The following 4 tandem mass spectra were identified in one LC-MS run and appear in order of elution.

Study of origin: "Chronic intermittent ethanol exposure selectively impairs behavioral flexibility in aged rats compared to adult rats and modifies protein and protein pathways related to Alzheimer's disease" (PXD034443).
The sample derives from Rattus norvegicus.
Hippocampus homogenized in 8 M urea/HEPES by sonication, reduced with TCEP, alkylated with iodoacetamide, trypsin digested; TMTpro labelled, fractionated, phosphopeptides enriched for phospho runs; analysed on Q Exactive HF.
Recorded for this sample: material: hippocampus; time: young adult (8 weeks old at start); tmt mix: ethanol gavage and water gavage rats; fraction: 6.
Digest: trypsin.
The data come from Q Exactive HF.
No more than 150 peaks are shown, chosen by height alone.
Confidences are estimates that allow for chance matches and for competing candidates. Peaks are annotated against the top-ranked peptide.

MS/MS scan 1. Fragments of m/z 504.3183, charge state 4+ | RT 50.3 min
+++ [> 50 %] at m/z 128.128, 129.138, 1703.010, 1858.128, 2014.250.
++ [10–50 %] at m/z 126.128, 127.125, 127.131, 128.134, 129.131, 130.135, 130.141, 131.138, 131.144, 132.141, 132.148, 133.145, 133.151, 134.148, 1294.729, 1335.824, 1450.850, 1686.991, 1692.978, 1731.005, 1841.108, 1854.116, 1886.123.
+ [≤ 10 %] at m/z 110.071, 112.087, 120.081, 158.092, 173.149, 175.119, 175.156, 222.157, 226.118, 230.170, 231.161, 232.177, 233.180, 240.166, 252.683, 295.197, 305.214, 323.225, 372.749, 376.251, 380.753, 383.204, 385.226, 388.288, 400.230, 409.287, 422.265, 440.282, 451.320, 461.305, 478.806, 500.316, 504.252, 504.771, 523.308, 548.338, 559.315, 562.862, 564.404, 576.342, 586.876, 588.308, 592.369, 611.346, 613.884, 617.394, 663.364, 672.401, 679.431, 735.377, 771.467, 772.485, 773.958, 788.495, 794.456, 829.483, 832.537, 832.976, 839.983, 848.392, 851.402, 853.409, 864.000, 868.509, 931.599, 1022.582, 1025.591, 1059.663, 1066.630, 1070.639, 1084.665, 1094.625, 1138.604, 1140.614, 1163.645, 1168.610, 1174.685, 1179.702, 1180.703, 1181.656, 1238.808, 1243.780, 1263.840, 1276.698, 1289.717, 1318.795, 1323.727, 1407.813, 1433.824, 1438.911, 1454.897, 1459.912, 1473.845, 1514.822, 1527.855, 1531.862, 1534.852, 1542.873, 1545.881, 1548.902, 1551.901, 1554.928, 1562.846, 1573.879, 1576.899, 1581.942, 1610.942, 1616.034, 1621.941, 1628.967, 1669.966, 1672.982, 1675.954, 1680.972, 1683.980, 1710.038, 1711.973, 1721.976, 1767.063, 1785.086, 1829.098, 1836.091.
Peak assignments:
451.320  y1 +K(+304.21)
564.404  y2 +I
679.431  y3 +D
794.456  y4 +D
613.884  y5++ +K(+304.21)
1438.911  y7 +LV
231.161  b1++ +(+304.21)-R
576.342  b2 +D
788.495  b4 +LV
1335.824  b6 +K(+304.21)D
1450.850  b7 +D
559.315  b2-NH3
672.401  b3-NH3
771.467  b4-NH3
1318.795  b6-NH3
1433.824  b7-NH3
773.958  b8-NH3++
2014.250  precursor
112.087  Imm-R-NH3
305.214  cleaved tag
126.128  tag reporter
127.125  tag reporter
127.131  tag reporter
128.128  tag reporter
128.134  tag reporter
129.131  tag reporter
129.138  tag reporter
130.135  tag reporter
130.141  tag reporter
131.138  tag reporter
131.144  tag reporter
132.141  tag reporter
132.148  tag reporter
133.145  tag reporter
133.151  tag reporter
134.148  tag reporter
Possible identities:
* (+304.21)-RDLVK(+304.21)DDIK(+304.21) (90%)
PTMs: a TMTpro tag on the N-terminus, a TMTpro tag on K5 and a TMTpro tag on K9; Theoretical neutral mass: 2013.2404 Da; Matched intensity: 55%; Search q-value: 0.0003; Order not shown by the fragments: L3-V4

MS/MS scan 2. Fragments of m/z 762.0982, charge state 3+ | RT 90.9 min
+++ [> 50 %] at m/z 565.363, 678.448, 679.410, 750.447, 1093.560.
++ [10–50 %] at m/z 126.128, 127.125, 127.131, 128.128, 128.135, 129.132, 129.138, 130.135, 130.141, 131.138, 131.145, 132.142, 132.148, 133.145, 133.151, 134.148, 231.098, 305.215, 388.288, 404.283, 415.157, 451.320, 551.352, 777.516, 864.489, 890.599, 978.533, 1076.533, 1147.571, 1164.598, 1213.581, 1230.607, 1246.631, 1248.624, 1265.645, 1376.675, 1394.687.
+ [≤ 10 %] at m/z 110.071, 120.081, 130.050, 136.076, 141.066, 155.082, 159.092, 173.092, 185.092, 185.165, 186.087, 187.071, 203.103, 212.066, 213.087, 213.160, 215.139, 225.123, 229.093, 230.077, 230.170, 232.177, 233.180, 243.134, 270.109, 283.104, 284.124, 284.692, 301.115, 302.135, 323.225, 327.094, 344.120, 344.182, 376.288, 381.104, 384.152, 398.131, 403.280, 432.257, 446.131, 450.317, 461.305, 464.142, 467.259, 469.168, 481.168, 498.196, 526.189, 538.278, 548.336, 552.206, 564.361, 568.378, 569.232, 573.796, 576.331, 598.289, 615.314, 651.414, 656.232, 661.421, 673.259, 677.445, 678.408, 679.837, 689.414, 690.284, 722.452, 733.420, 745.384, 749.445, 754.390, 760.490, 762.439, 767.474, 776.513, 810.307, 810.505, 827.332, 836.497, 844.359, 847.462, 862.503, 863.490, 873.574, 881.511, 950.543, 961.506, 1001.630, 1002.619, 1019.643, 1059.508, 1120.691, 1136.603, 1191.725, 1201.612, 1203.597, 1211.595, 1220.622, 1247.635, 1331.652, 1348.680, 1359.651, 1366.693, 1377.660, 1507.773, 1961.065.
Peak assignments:
451.320  y1 +K(+304.21)
565.363  y2 +N
678.448  y3 +L
777.516  y4 +V
890.599  y5 +L
1019.643  y6 +E
1120.691  y7 +T
1191.725  y8 +A
404.283  b1 +(+304.21)-V
551.352  b2 +F
679.410  b3 +Q
750.447  b4 +A
864.489  b5 +N
978.533  b6 +N
1093.560  b7 +D
1164.598  b8 +A
1265.645  b9 +T
1394.687  b10 +E
1507.773  b11 +L
548.336  y2-NH3
661.421  y3-NH3
760.490  y4-NH3
873.574  y5-NH3
1001.630  y6-H2O
1002.619  y6-NH3
733.420  b4-NH3
847.462  b5-NH3
961.506  b6-NH3
1076.533  b7-NH3
1147.571  b8-NH3
1248.624  b9-NH3
1376.675  b10-H2O
1377.660  b10-NH3
376.288  a1
651.414  a3
722.452  a4
836.497  a5
950.543  a6
1136.603  a8
1366.693  a10
155.082  int(AT-H2O)
173.092  int(AT)
185.165  int(LV-CO)
186.087  int(AN)
187.071  int(DA)
203.103  int(TE-CO)
213.087  int(TE-H2O)
213.160  int(LV)
215.139  int(EL-CO)
225.123  int(EL-H2O)
229.093  int(NN)
230.077  int(ND)
231.098  int(TE)
243.134  int(EL)
284.124  int(ATE-H2O)
301.115  int(NDA)
302.135  int(ATE)
344.120  int(NND)
344.182  int(TEL)
415.157  int(ANND)
120.081  Imm-F
305.215  cleaved tag
126.128  tag reporter
127.125  tag reporter
127.131  tag reporter
128.128  tag reporter
128.135  tag reporter
129.132  tag reporter
129.138  tag reporter
130.135  tag reporter
130.141  tag reporter
131.138  tag reporter
131.145  tag reporter
132.142  tag reporter
132.148  tag reporter
133.145  tag reporter
133.151  tag reporter
134.148  tag reporter
Possible identities:
* (+304.21)-VFQANNDATELVLNK(+304.21) (99%)
PTMs: a TMTpro tag on the N-terminus and a TMTpro tag on K15; Theoretical neutral mass: 2283.2720 Da; Matched intensity: 82%; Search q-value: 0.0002; Order not shown by the fragments: none

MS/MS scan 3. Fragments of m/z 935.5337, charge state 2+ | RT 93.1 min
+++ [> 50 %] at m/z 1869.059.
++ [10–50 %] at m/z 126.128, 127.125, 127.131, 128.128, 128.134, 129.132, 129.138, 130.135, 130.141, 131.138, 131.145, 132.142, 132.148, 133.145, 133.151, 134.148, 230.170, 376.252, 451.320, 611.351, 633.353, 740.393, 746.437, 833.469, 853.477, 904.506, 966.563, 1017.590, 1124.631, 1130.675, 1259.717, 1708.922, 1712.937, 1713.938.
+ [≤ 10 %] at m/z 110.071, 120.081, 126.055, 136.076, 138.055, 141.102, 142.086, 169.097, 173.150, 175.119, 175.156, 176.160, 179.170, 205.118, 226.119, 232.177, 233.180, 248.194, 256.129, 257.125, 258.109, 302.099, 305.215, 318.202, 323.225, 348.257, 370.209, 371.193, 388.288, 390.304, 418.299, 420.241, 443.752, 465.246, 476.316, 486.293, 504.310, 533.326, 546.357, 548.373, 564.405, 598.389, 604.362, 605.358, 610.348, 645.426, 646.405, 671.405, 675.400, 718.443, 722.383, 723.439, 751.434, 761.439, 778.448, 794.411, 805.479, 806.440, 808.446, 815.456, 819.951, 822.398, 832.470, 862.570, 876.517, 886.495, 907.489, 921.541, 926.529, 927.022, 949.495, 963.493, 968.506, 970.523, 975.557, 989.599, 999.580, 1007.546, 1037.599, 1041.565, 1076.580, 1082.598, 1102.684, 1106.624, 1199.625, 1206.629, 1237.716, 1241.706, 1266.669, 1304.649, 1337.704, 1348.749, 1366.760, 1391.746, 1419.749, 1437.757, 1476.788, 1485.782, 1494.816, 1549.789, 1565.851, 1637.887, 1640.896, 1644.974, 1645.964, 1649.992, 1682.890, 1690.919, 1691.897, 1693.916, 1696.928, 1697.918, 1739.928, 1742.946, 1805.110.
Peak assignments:
451.320  y1 +K(+304.21)
611.351  y2 +C(+57.02)
740.393  y3 +E
853.477  y4 +L
966.563  y5 +L
1037.599  y6 +A
1124.631  y7 +S
1237.716  y8 +L
1366.760  y9 +E
1494.816  y10 +Q
376.252  b1 +(+304.21)-A
504.310  b2 +Q
633.353  b3 +E
746.437  b4 +L
833.469  b5 +S
904.506  b6 +A
1017.590  b7 +L
1130.675  b8 +L
1259.717  b9 +E
1419.749  b10 +C(+57.02)
722.383  y3-H2O
1106.624  y7-H2O
1348.749  y9-H2O
815.456  b5-H2O
886.495  b6-H2O
999.580  b7-H2O
1241.706  b9-H2O
348.257  a1
476.316  a2
605.358  a3
718.443  a4
805.479  a5
876.517  a6
989.599  a7
1102.684  a8
1391.746  a10
926.529  precursor-H2O++
258.109  int(QE)
371.193  int(QEL)
305.215  cleaved tag
126.128  tag reporter
127.125  tag reporter
127.131  tag reporter
128.128  tag reporter
128.134  tag reporter
129.132  tag reporter
129.138  tag reporter
130.135  tag reporter
130.141  tag reporter
131.138  tag reporter
131.145  tag reporter
132.142  tag reporter
132.148  tag reporter
133.145  tag reporter
133.151  tag reporter
134.148  tag reporter
927.022  precursor-H2O++ 13C
Possible identities:
* (+304.21)-AQELSALLEC(+57.02)K(+304.21) (99%)
PTMs: a TMTpro tag on the N-terminus, carbamidomethylation on C10 and a TMTpro tag on K11; Theoretical neutral mass: 1869.0527 Da; Matched intensity: 71%; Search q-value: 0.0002; Order not shown by the fragments: none

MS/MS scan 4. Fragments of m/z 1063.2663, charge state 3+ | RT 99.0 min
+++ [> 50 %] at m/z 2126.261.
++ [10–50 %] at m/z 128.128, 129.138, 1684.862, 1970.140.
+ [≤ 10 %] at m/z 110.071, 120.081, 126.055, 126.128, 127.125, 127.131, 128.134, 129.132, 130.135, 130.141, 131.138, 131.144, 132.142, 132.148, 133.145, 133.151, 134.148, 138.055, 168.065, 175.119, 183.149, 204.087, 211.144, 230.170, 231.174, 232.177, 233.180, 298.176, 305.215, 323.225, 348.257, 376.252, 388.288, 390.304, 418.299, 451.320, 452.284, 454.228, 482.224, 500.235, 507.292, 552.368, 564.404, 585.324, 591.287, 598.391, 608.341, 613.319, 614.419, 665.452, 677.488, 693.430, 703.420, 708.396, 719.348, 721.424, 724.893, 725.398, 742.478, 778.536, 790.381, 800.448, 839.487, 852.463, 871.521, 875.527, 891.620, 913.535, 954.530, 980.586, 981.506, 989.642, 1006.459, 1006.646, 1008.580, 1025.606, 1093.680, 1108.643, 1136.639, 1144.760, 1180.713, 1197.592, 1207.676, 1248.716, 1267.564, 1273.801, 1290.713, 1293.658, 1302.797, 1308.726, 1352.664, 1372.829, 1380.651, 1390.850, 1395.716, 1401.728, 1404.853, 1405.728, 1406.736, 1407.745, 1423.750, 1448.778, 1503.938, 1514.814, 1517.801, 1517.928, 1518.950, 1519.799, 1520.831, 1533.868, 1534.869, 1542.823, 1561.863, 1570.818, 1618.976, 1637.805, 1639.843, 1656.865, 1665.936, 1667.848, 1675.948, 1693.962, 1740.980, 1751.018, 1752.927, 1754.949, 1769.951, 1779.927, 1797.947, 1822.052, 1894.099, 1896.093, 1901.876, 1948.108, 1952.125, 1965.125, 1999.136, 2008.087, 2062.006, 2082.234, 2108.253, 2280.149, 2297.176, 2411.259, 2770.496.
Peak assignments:
451.320  y1 +K(+304.21)
552.368  y2 +T
665.452  y3 +L
778.536  y4 +I
891.620  y5 +I
1006.646  y6 +D
1093.680  y7 +S
1180.713  y8 +S
1390.850  y10 +PL
1503.938  y11 +L
2770.496  y22
418.299  b1 +(+304.21)-I
614.419  b3 +PV
742.478  b4 +Q
871.521  b5 +E
1008.580  b6 +H
1136.639  b7 +Q
1207.676  b8 +A
1308.726  b9 +T
1423.750  b10 +D
1570.818  b11 +F
1684.862  b12 +N
1797.947  b13 +L
2008.087  b15 +PL
2297.176  b18 +SSD
1372.829  y10-H2O
1290.713  b9-H2O
1405.728  b10-H2O
1406.736  b10-NH3
1667.848  b12-NH3
1779.927  b13-H2O
2280.149  b18-NH3
390.304  a1
980.586  a6
1108.643  a7
1542.823  a11
1656.865  a12
1769.951  a13
298.176  int(PLS)
454.228  int(PVQE)
500.235  int(PLSSD)
591.287  int(PVQEH)
613.319  int(PLSSDI)
719.348  int(PVQEHQ)
110.071  Imm-H
120.081  Imm-F
305.215  cleaved tag
126.128  tag reporter
127.125  tag reporter
127.131  tag reporter
128.128  tag reporter
128.134  tag reporter
129.132  tag reporter
129.138  tag reporter
130.135  tag reporter
130.141  tag reporter
131.138  tag reporter
131.144  tag reporter
132.142  tag reporter
132.148  tag reporter
133.145  tag reporter
133.151  tag reporter
134.148  tag reporter
1407.745  b10-NH3 13C
Possible identities:
* (+304.21)-IPVQEHQATDFNLPLSSDIILTK(+304.21) (99%)
PTMs: a TMTpro tag on the N-terminus and a TMTpro tag on K23; Theoretical neutral mass: 3186.7786 Da; Matched intensity: 53%; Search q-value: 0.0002; Order not shown by the fragments: P2-V3, P14-L15